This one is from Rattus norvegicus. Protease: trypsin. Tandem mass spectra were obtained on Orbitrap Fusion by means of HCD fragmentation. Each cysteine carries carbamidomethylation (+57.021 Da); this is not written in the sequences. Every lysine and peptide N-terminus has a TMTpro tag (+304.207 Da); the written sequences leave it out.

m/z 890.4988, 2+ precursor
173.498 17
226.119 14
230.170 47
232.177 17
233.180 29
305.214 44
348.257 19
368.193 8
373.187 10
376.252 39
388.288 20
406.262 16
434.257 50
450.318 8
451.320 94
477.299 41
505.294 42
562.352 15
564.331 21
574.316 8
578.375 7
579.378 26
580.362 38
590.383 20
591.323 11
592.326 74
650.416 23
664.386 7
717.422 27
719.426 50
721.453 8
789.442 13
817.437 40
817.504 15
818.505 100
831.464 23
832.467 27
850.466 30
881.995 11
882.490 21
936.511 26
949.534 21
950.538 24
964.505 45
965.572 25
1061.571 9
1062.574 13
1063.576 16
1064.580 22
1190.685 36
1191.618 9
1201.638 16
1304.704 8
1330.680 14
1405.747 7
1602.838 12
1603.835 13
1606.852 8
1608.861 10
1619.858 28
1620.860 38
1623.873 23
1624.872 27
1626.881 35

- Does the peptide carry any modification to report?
  No modifications to list.

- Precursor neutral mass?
  From (m/z − 1.00728) × 2 we get 1778.983 Da.

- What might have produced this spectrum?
  ATLEMVNHEK (0.99)

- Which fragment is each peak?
  305.214 [cleaved tag]; 348.257 [a1]; 376.252 [b1]; 451.320 [y1]; 477.299 [b2]; 562.352 [y2-H2O]; 580.362 [y2]; 590.383 [b3]; 717.422 [y3]; 719.426 [b4]; 831.464 [y4]; 850.466 [b5]; 949.534 [b6]; 950.538 [b6 13C]; 1061.571 [y6]; 1063.576 [b7]